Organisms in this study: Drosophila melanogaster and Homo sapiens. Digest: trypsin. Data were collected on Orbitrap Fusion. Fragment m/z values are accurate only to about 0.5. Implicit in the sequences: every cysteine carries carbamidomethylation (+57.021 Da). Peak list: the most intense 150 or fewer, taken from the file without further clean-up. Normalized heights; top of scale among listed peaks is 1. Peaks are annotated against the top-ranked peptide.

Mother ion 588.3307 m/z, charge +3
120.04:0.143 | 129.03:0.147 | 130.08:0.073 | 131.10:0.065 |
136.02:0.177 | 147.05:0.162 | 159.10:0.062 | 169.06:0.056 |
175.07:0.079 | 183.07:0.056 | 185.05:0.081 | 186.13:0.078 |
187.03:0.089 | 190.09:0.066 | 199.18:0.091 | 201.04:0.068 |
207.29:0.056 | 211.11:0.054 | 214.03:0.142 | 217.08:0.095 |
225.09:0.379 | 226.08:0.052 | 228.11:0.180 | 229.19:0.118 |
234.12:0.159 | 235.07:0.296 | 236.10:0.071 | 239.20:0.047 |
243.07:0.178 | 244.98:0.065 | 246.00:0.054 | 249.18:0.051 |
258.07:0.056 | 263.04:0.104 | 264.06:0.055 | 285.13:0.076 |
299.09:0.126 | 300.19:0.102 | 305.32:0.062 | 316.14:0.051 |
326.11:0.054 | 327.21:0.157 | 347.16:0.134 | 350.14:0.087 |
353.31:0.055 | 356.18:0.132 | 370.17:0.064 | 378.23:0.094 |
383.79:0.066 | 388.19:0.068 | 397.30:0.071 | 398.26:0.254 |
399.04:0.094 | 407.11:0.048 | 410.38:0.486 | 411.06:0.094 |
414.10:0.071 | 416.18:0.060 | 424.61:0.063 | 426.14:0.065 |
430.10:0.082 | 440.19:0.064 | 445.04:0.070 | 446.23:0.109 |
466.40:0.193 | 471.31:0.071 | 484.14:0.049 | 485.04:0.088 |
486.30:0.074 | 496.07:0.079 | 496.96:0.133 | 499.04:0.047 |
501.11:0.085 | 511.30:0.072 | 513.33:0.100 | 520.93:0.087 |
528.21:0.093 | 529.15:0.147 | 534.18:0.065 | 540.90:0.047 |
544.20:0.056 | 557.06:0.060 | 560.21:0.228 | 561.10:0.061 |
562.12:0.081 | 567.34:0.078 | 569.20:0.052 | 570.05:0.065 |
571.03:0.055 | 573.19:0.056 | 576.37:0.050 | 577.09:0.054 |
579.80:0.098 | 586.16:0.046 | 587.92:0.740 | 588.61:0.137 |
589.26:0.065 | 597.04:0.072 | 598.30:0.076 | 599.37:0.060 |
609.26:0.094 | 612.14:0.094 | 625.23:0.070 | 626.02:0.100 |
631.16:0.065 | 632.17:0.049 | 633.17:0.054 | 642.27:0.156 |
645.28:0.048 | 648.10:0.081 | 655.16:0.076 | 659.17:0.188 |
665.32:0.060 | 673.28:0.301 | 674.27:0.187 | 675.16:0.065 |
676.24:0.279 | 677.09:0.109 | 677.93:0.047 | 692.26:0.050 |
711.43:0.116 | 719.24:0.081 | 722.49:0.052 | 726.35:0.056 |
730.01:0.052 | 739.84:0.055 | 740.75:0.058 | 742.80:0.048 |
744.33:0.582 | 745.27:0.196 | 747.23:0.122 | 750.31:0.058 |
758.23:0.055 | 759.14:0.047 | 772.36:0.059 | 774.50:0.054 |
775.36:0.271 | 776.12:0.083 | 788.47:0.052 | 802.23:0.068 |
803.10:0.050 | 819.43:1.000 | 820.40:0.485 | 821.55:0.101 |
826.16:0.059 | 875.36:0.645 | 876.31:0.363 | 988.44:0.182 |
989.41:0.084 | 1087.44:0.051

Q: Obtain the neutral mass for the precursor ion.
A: Neutral mass: 1761.970 Da; formula: (m/z − 1.00728) × 3.

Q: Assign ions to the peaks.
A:
ion	m/z
y(8)	875.36
y(7)	744.33
b(4)++	225.09
y(8) isotope	876.31
y(6)	673.28
a(2)	235.07
b(6)	676.24
b(7)	775.36
y(5)	560.21
y(7) isotope	745.27
b(6)-NH3 or b(12)++	659.17
y(9)	988.44
Imm-Y	136.02
y(1)	147.05
y(2)	234.12
y(1)-H2O	129.03
y(3)	347.16
y(4)	446.23
b(6) isotope	677.09
b(2)	263.04
a(3)	350.14
y(9) isotope	989.41
b(5)	562.12
b(2)-H2O	244.98
y(5) isotope	561.10
y(7)-H2O	726.35
b(7)-NH3	758.23

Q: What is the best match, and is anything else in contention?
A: VYDALNVLMAINVISK
Estimated confidence: 99%

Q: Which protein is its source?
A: Transcription factor Dp (Dp, Q24318, Drosophila melanogaster), residues 219 to 234.